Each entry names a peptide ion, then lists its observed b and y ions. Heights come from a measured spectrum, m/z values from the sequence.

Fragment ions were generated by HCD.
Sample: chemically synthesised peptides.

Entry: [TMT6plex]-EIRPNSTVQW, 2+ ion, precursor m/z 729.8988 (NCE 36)
205.097 26 y1+
333.156 9 y2+
359.213 50 b1+
420.250 9 b5++
463.766 7 b6++
472.297 19 b2+
514.290 57 b7++
563.825 35 b8++
627.854 100 b9++
831.400 9 y7+
839.494 8 b5+
926.526 11 b6+
987.501 12 y8+
1027.573 38 b7+
1100.585 50 y9+
1126.642 43 b8+
1254.700 19 b9+

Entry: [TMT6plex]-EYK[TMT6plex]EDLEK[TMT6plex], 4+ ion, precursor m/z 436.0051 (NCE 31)
376.276 77 y1+
440.271 28 b3++
504.792 23 b4++
505.318 73 y2+
562.305 100 b5++
610.369 8 y6++
618.402 17 y3+
618.847 6 b6++
733.429 6 y4+

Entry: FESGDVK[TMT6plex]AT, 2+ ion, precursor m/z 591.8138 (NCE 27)
120.066 5 y1+
191.103 8 y2+
277.118 100 b2+
364.150 15 b3+
453.758 6 y7++
496.766 4 b7++
518.280 3 y8++
536.199 8 b5+
548.361 80 y3+
635.267 5 b6+
647.429 31 y4+
762.456 12 y5+
819.477 28 y6+
906.509 97 y7+
1035.552 4 y8+

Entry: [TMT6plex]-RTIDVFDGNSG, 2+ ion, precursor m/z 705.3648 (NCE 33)
163.071 9 y2+
277.114 2 y3+
386.271 3 b1+
407.753 6 b5++
449.163 2 y5+
481.287 7 b6++
538.801 100 b7++
567.311 13 b8++
624.333 35 b9++
667.849 19 b10++
715.430 16 b4+
814.498 5 b5+
961.567 4 b6+
1076.594 4 b7+
1133.615 4 b8+

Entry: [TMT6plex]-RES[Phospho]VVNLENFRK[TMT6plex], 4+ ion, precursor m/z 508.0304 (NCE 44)
193.639 50 b1++
258.161 28 b2++
340.226 9 y3++
341.660 8 b3++
376.276 100 y1+
386.271 11 b1+
397.248 30 y4++
461.769 18 y5++
497.750 14 b6++
518.311 20 y6++
575.333 44 y7++
624.867 26 y8++
674.401 10 y9++

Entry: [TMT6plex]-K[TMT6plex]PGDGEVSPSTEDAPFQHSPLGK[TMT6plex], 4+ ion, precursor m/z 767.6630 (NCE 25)
428.768 40 b4++
614.851 20 b8++
620.356 20 y9++
643.434 100 y4+
655.875 80 y10++
730.466 40 y5+
780.062 40 b18+++
809.073 80 b19+++
879.452 100 b13++
914.970 40 b14++
1101.060 20 b17++

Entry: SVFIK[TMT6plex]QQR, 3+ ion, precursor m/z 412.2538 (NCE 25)
175.119 5 y1+
187.108 9 b2+
303.178 2 y2+
334.176 2 b3+
394.751 18 y4++
431.236 4 y3+
451.293 17 y5++
524.827 100 y6++
574.361 1 y7++

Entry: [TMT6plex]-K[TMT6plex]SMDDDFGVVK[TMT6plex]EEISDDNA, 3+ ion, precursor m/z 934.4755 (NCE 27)
204.098 11 y2+
294.218 7 b1++
460.767 54 b4++
518.281 70 b5++
521.184 23 y5+
575.794 100 b6++
634.268 12 y6+
649.329 14 b7++
677.839 34 b8++
727.374 75 b9++
776.908 46 b10++
955.537 41 b11++
1020.058 20 b12++
1084.579 46 b13++
1141.121 61 b14++
1184.637 12 b15++
1249.611 27 y9+
1299.664 14 b17++
1348.679 11 y10+
1651.838 11 y13+

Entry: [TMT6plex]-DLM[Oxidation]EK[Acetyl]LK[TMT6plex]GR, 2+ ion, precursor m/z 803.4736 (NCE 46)
175.119 22 y1+
232.140 12 y2+
345.197 100 b1+
436.798 3 y5++
458.281 21 b2+
589.398 5 y3+
702.482 3 y4+
872.588 8 y5+
1001.630 4 y6+

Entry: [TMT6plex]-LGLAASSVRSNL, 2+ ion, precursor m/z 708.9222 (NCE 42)
132.102 5 y1+
246.145 8 y2+
333.177 5 y3+
343.254 88 b1+
400.276 100 b2+
489.278 14 y4+
513.360 79 b3+
542.837 34 b9++
584.397 88 b4+
586.353 10 b10++
588.346 10 y5+
643.375 14 b11++
655.434 57 b5+
675.378 8 y6+
742.466 38 b6+
762.410 14 y7+
829.498 41 b7+
833.448 19 y8+
904.485 31 y9+
928.567 12 b8+
1017.569 13 y10+
1074.590 58 y11+

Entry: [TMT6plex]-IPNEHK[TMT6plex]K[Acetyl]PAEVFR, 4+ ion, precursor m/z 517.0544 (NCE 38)
175.119 17 y1+
322.187 4 y2+
343.254 44 b1+
359.698 9 y6++
393.241 23 b6+++
410.729 27 b5++
421.256 11 y3+
444.751 3 y7++
449.943 57 b7+++
461.608 11 y9+++
482.294 5 b8+++
505.973 9 b9+++
542.637 2 y11+++
548.987 23 b10+++
550.298 12 y4+
554.350 18 b3+
574.988 18 y12+++
582.010 6 b11+++
589.358 22 b6++
621.336 17 y5+
623.379 51 y8++
631.033 3 b12+++
674.411 8 b7++
683.393 47 b4+
691.909 12 y9++
718.388 100 y6+
756.430 4 y10++
813.452 2 y11++
820.451 3 b5+
822.977 3 b10++
861.978 5 y12++
888.494 20 y7+

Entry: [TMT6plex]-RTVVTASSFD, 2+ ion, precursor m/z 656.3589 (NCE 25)
134.045 2 y1+
281.113 40 y2+
368.145 7 y3+
386.271 3 b1+
393.755 7 b5++
429.274 14 b6++
455.177 5 y4+
472.790 24 b7++
516.306 84 b8++
526.214 3 y5+
586.387 4 b3+
589.840 100 b9++
627.262 5 y6+
685.456 11 b4+
726.330 2 y7+
786.503 4 b5+
857.541 9 b6+
944.573 10 b7+
1031.605 21 b8+

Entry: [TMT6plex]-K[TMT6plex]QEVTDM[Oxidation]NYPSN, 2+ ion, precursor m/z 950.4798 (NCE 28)
220.093 2 y2+
317.146 41 y3+
480.209 7 y4+
580.340 12 b6++
587.428 2 b1+
594.252 1 y5+
653.857 3 b7++
710.879 23 b8++
715.487 1 b2+
741.287 3 y6+
792.411 100 b9++
840.937 5 b10++
844.529 3 b3+
884.453 12 b11++
943.598 4 b4+
1044.645 2 b5+
1159.672 8 b6+
1420.751 2 b8+
1583.814 7 b9+